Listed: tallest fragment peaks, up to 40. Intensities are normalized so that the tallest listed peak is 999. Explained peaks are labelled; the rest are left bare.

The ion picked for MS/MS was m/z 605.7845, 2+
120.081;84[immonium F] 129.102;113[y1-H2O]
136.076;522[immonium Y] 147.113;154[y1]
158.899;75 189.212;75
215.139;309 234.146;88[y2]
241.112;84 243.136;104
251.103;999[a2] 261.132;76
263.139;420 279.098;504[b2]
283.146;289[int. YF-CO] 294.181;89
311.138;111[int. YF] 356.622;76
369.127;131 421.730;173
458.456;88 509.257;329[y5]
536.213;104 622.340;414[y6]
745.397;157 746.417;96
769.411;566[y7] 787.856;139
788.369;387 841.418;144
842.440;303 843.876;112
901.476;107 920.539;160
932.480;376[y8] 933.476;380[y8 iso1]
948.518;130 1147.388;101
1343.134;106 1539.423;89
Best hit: DYYFISTSSK (prob. 0.99)
Formula: C56H79N11O19 | Neutral mass: 1209.554 Da

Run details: Organisms in this study: Spodoptera frugiperda and Trichoplusia ni. Sample details: strain: High Five; material: cells; extract: tryptic peptides, high pH reversed-phase prefractionated; method: MaxQuant Andromeda peak list, HCD FTMS. enzyme=trypsin. Fragment m/z values are singly charged equivalents where a charge could be assigned, and as recorded otherwise.